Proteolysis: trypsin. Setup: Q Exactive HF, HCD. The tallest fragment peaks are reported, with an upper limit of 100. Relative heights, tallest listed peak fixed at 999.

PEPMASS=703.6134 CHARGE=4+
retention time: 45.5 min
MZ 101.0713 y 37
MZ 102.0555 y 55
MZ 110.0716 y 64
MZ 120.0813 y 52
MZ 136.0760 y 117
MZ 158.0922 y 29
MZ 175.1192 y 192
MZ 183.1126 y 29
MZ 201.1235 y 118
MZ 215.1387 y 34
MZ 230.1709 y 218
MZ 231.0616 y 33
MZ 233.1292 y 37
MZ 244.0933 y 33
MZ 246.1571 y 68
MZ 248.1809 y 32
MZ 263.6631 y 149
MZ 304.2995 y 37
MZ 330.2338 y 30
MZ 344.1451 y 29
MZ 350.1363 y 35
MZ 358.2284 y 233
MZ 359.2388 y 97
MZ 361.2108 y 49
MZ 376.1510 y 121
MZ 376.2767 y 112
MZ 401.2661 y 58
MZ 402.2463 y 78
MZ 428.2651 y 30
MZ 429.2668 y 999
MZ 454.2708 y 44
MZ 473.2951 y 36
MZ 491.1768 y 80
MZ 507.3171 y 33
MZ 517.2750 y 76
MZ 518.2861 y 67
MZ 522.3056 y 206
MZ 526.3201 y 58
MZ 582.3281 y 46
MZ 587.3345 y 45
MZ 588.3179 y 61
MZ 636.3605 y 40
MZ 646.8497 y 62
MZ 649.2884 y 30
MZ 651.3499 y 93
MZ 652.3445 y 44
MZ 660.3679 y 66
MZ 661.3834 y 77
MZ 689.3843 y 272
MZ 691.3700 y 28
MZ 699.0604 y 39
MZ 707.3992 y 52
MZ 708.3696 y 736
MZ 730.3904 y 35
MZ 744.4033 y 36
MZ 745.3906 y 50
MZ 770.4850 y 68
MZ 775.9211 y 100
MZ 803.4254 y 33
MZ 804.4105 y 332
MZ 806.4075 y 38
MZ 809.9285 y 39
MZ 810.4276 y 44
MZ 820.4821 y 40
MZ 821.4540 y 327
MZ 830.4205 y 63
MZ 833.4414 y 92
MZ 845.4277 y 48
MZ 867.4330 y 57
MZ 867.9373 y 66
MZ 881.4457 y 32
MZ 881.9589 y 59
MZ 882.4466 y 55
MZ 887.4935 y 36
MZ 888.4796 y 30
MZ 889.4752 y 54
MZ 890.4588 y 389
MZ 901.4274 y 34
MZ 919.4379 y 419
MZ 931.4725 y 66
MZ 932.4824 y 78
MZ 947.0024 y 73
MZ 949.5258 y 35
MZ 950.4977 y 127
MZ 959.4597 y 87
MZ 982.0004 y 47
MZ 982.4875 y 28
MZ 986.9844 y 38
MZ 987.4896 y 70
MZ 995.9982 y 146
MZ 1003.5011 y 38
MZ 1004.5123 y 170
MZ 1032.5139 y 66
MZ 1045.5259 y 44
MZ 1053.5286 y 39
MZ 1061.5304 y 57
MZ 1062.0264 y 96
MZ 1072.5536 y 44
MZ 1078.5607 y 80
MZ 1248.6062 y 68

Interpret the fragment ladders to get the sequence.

The precursor appears at m/z 703.6134 with charge 4+; its neutral mass is 2810.424 Da.

y series, reading in from the C-terminus, initial value water plus a proton (19.018):
y1 175.1192: +156.1014 = R
y2 246.1571: +71.0379 = A
y3 359.2388: +113.0817 = L/I
y4 522.3056: +163.0668 = Y
y5 651.3499: +129.0443 = E
y6 708.3696: +57.0197 = G
y7 821.4540: +113.0844 = L/I
y8 950.4977: +129.0437 = E
y9 1078.5607: +128.0630 = Q
Gap from the last y ion to MH+: 1732.87 = an unread stretch

b series, read from the N-terminus, starting from a proton (1.007):
b1 358.2284: +357.2211 = Q with the terminal +229.16
b2 429.2668: +71.0384 = A
b3 526.3201: +97.0533 = P
b4 689.3843: +163.0642 = Y
b5 804.4105: +115.0262 = D
b6 919.4379: +115.0274 = a mass that would fit D
b7 1032.5139: +113.0760 = L/I

The complement of y 1078.5607 lies 701.36 from b 1032.5139: an unread stretch

What the steps support is (+229.16)-QAPYD<115.0274>L<701.36>QELGEYLAR; they leave the rest open. L stands for leucine or isoleucine, which have the same mass.

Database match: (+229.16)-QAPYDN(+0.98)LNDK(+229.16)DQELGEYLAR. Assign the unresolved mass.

115.0274 = N(+0.98) (calculated 115.027)
701.36 = NDK(+229.16)D (calculated 701.355)
Peptide mass: 2810.413 Da (calculated).

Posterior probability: 0.99
Ion assignments: 429.2668 -> b2 | 708.3696 -> y6 | 919.4379 -> b6 | 890.4588 -> y13²⁺ | 804.4105 -> b5 | 821.4540 -> y7 | 689.3843 -> b4 | 358.2284 -> b1 | 230.1709 -> cleaved tag | 522.3056 -> y4 | 175.1192 -> y1 | 1004.5123 -> y15²⁺ | 995.9982 -> b13²⁺ | 950.4977 -> y8 | 376.1510 -> int(PYD) | 136.0760 -> imm Y | 775.9211 -> y11²⁺ | 359.2388 -> y3 | 1062.0264 -> y16²⁺ | 651.3499 -> y5 | 833.4414 -> y12²⁺ | 491.1768 -> int(PYDN(+0.98)) | 1078.5607 -> y9 | 932.4824 -> y8-H2O | 947.0024 -> y14²⁺ | 987.4896 -> b13-NH3²⁺ | 246.1571 -> y2 | 931.4725 -> b12²⁺ | 1032.5139 -> b7 | 867.9373 -> b11²⁺+i | 588.3179 -> int(DK(+229.16)D) | 526.3201 -> b3 | 867.4330 -> b11²⁺ | 1061.5304 -> y9-NH3 | 102.0555 -> imm E | 587.3345 -> int(NDK(+229.16)) | 810.4276 -> b10²⁺+i | 809.9285 -> b10²⁺ | 986.9844 -> b13-H2O²⁺ | 101.0713 -> imm Q | 473.2951 -> int(DK(+229.16)) | 350.1363 -> int(GEY) | 730.3904 -> int(K(+229.16)DQE) | 901.4274 -> b6-H2O | 231.0616 -> int(DN(+0.98)) | 244.0933 -> int(DQ) | 881.4457 -> y13-H2O²⁺ | 330.2338 -> a1 | 158.0922 -> y1-NH3 | 344.1451 -> int(DN(+0.98)L)